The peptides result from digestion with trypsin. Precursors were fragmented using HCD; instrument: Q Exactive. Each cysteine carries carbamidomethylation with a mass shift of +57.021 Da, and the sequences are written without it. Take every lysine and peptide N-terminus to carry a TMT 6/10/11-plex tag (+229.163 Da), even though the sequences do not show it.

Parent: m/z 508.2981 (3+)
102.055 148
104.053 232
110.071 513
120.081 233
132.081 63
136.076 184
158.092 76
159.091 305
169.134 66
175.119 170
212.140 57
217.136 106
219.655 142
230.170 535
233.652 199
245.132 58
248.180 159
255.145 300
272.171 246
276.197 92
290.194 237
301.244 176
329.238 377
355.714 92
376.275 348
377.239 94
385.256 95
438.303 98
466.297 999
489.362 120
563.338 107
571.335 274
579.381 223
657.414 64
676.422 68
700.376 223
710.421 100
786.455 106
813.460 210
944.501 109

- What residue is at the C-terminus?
  Arginine, symbol R.

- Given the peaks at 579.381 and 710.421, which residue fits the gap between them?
  Observed difference: 131.040. Matching residue: methionine (M). Residue mass: 131.040.

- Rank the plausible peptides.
  VHLMLEWLPR
Confidence: secure

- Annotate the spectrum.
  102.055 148 imm E
104.053 232 imm M
110.071 513 imm H
120.081 233 unassigned
132.081 63 unassigned
136.076 184 unassigned
158.092 76 y1-NH3
159.091 305 imm W
169.134 66 unassigned
175.119 170 y1
212.140 57 unassigned
217.136 106 LM-CO internal
219.655 142 unassigned
230.170 535 tag ion
233.652 199 b2++
245.132 58 LM internal
248.180 159 unassigned
255.145 300 y2-NH3
272.171 246 y2
276.197 92 unassigned
290.194 237 b3++
301.244 176 a1
329.238 377 b1
355.714 92 b4++
376.275 348 unassigned
377.239 94 unassigned
385.256 95 y3
438.303 98 a2
466.297 999 b2
489.362 120 unassigned
563.338 107 unassigned
571.335 274 y4
579.381 223 b3
657.414 64 unassigned
676.422 68 unassigned
700.376 223 y5
710.421 100 b4
786.455 106 unassigned
813.460 210 y6
944.501 109 y7

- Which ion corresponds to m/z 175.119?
  Peak m/z 175.119 -> y1: the last residue (R), charge 1+.

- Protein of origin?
  Extended synaptotagmin 1 (ESYT1, I3K2H1), residues 710 to 719.